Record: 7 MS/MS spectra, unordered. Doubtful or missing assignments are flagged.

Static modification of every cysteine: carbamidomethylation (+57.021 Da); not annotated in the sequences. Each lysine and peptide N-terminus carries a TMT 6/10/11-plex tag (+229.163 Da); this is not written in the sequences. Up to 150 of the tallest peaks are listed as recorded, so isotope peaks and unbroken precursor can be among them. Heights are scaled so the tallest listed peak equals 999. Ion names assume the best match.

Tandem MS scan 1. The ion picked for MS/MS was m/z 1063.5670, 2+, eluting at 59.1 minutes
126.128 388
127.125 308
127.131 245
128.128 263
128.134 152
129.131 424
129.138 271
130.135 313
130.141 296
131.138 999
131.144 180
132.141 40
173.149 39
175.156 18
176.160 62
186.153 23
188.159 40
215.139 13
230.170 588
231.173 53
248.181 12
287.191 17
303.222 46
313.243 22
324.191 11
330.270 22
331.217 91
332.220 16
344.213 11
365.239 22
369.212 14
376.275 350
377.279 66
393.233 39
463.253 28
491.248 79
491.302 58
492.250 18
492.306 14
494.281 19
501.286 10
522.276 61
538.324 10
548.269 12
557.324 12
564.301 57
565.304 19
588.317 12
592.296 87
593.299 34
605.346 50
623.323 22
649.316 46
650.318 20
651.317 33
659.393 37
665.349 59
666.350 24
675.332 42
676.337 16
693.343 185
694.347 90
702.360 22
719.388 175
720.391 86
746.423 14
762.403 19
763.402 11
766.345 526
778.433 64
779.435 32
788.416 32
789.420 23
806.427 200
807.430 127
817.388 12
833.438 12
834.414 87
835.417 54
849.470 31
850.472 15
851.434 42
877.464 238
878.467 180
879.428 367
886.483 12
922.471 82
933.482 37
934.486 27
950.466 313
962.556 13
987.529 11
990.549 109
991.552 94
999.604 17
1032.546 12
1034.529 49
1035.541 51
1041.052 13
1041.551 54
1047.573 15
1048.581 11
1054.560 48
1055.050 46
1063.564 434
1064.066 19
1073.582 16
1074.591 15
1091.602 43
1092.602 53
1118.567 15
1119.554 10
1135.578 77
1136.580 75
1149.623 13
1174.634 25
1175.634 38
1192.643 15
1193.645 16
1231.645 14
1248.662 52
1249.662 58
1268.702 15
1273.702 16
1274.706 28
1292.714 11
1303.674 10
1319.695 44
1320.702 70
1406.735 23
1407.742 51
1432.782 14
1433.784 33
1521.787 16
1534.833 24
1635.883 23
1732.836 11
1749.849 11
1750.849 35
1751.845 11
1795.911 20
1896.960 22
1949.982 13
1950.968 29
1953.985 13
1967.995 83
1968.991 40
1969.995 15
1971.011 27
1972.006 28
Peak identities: -
Proposed peptide: no peptide assigned
Precursor neutral mass: 2125.119 Da

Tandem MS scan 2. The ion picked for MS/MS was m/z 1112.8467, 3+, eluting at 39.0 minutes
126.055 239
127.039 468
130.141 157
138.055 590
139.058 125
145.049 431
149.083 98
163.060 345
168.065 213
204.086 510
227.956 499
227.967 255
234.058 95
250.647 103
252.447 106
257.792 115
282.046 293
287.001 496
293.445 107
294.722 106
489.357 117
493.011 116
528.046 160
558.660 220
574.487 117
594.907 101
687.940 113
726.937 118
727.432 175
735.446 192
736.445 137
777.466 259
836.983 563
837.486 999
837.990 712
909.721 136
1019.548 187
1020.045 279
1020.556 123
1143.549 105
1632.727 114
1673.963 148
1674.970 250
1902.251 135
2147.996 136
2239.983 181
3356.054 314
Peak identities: -
Proposed peptide: no peptide assigned
Precursor neutral mass: 3335.518 Da

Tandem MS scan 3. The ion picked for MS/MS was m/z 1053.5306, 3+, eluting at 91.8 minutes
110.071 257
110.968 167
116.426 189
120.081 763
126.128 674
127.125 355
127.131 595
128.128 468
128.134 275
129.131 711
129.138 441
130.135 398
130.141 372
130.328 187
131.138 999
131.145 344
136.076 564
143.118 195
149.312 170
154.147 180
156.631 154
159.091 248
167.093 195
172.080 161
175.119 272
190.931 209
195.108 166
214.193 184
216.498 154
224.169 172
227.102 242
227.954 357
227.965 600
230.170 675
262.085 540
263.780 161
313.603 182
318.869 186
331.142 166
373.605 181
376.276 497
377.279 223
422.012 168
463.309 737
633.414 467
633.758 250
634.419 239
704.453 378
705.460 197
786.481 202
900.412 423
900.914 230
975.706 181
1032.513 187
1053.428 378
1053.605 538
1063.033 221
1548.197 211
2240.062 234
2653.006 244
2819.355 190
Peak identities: -
Proposed peptide: no confident match
Precursor neutral mass: 3157.570 Da

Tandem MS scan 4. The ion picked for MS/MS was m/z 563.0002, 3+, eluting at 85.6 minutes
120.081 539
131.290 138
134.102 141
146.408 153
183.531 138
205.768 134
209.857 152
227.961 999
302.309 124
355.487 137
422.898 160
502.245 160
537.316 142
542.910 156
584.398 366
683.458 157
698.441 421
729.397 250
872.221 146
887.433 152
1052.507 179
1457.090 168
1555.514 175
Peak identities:
120.081 Imm-F
584.398 b4
698.441 b5
729.397 y6
Proposed peptide: LLGANIFNNVNIR - 80%
Precursor neutral mass: 1685.979 Da

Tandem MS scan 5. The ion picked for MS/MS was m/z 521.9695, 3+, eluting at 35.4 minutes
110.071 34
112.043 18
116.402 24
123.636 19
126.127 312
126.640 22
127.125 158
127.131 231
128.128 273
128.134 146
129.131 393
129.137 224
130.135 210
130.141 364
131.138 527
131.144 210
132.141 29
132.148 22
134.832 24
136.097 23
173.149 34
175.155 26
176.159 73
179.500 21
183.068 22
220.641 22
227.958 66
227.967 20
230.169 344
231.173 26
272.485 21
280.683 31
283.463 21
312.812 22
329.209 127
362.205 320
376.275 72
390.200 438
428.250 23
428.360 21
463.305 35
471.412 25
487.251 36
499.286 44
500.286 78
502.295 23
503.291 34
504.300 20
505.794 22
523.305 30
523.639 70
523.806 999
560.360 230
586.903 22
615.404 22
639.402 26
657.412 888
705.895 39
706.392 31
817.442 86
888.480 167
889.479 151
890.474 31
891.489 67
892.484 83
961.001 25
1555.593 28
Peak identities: -
Proposed peptide: unidentified
Precursor neutral mass: 1562.887 Da

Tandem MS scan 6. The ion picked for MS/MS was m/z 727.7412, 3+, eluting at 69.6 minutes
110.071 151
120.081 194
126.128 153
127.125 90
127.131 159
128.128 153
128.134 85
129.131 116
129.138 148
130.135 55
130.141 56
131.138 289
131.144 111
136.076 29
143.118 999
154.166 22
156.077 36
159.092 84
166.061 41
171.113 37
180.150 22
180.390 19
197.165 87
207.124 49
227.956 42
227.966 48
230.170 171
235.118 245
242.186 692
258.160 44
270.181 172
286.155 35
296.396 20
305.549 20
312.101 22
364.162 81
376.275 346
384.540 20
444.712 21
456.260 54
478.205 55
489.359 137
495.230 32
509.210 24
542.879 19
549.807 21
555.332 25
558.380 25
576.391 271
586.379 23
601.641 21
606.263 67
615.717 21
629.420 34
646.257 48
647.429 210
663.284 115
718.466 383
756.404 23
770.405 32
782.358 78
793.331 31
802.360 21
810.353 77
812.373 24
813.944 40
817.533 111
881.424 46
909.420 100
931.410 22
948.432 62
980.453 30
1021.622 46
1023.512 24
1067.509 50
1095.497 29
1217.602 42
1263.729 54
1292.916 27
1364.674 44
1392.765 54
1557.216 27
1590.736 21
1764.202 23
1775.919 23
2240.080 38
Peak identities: -
Proposed peptide: no peptide assigned
Precursor neutral mass: 2180.202 Da

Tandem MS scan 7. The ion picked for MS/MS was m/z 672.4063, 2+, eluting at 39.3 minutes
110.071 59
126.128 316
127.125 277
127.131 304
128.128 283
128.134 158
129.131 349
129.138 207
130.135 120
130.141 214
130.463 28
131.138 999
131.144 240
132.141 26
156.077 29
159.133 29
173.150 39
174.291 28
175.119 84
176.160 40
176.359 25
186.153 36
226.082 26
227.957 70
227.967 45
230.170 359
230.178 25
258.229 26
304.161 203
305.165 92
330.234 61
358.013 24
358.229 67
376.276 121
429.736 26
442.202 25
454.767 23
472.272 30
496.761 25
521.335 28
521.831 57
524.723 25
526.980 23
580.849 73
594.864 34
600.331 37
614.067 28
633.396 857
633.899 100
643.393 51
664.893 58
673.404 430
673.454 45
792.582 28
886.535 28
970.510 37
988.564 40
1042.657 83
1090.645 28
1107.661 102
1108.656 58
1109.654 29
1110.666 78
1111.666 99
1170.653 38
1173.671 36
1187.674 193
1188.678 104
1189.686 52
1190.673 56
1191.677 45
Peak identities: -
Proposed peptide: unknown
Precursor neutral mass: 1342.798 Da

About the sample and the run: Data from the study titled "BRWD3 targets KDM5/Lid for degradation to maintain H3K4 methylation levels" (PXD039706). The material is from Drosophila melanogaster. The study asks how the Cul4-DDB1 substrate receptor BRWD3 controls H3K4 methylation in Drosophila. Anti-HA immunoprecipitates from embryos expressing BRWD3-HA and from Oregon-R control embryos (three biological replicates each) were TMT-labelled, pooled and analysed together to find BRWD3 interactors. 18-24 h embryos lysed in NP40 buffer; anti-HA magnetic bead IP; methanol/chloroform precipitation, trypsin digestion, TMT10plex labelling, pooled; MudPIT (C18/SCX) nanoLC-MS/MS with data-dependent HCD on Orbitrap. The sample: material: embryos; time: 18-24 h after egg laying; extract: anti-HA immunoprecipitation; mixed conditions: BRWD3-HA IP and Oregon-R control IP, 3 replicates each. The digesting enzyme was trypsin. These are HCD spectra acquired on Orbitrap Fusion.